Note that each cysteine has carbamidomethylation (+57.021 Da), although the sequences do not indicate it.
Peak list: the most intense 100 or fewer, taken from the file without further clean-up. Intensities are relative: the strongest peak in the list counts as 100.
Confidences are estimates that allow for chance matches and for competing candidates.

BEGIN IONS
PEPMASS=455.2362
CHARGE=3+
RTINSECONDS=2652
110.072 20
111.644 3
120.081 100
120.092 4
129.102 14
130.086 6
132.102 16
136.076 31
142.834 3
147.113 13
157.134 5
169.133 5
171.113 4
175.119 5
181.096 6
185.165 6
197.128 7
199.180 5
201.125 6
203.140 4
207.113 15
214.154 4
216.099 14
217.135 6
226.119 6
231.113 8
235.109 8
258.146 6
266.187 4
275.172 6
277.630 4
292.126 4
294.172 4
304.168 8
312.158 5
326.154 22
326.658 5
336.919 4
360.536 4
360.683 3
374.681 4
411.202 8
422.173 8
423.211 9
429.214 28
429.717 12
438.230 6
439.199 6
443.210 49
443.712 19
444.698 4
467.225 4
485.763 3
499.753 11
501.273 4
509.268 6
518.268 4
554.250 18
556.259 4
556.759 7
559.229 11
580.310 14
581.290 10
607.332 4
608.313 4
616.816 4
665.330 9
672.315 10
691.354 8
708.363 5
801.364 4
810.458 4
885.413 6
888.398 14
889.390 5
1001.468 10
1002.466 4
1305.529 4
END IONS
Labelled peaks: b7^2+ = 443.210, Y immonium = 136.076, b5^2+ = 326.154, H immonium = 110.072, b7^2+ isotope = 443.712, b4 = 554.250, y1 = 132.102, b8^2+ = 499.753, b9^2+ = 581.290, b3 = 423.211, b7 = 885.413, b5^2+ isotope = 326.658, y7 = 810.458, b2 = 294.172, y2 = 203.140, b6^2+ = 374.681, b4^2+ = 277.630
Best match: RHEMPPHIYAI
Conf.: 99%
Formula: C62H94N18O15S | Bond coverage: 9 of 10 | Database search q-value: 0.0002 | Measured neutral mass: 1362.687 Da | Specificity: one end was not made by the enzyme | Order taken from the database: R1-H2

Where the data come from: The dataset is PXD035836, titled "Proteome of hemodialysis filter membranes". organism=Homo sapiens. Recorded for this sample: material: hemodialysis membrane eluate; clinical group: end stage renal disease; treatment: hemodialysis; extract: chaotropic buffer elution; time: day 9; method: Orbitrap Exploris 480 with FAIMS. The proteins were cleaved with trypsin. The method of fragmentation was HCD.